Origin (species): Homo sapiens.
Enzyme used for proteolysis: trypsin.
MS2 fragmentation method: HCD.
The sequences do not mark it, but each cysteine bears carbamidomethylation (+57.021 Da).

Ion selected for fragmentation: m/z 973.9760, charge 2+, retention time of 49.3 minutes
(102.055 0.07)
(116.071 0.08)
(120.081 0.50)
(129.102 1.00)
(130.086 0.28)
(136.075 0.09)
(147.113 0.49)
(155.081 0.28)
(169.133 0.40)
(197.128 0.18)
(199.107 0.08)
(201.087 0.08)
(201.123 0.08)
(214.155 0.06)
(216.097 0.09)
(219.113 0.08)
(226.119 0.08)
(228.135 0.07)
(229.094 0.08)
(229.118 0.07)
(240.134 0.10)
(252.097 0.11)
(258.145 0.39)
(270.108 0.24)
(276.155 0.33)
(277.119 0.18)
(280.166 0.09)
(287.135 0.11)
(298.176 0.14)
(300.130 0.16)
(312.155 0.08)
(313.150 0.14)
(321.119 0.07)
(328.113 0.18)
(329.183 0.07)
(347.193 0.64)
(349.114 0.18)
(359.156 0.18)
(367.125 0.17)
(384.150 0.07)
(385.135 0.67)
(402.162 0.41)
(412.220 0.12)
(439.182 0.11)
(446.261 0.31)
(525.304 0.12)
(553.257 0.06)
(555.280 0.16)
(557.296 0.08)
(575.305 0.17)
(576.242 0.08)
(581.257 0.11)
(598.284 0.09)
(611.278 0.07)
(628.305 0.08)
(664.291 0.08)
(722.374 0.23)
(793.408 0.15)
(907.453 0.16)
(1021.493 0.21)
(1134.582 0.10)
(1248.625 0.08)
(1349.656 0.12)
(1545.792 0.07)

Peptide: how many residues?
17 residues.

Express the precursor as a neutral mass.
Neutral mass = 2 × (m/z − 1.00728) = 1945.937 Da.

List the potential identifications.
[Carbamyl]-KDDPVTNLNNAFEVAEK 0.99

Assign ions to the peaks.
102.055,Imm-E
120.081,Imm-F
129.102,y1-H2O
130.086,y1-NH3
147.113,y1
169.133,internal PV-CO
197.128,internal PV
201.087,internal AE
201.123,internal VT
216.097,internal TN
219.113,internal AF
228.135,internal NL
229.094,internal NN
229.118,internal EV
258.145,y2-H2O
270.108,b2-NH3
276.155,y2
277.119,internal FE
280.166,internal PVT-H2O
287.135,b2
298.176,internal PVT
300.130,internal NNA
312.155,internal DPV
328.113,internal DDP
329.183,y3-H2O
347.193,y3
384.150,b3-H2O
385.135,b3-NH3
402.162,b3
412.220,internal PVTN
446.261,y4
525.304,internal PVTNL
557.296,y5-H2O
575.305,y5
581.257,b5-NH3
598.284,b5
722.374,y6
793.408,y7
907.453,y8
1021.493,y9
1134.582,y10
1248.625,y11
1545.792,y14

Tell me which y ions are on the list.
y1, y2, y3, y4, y5, y6, y7, y8, y9, y10, y11 and y14.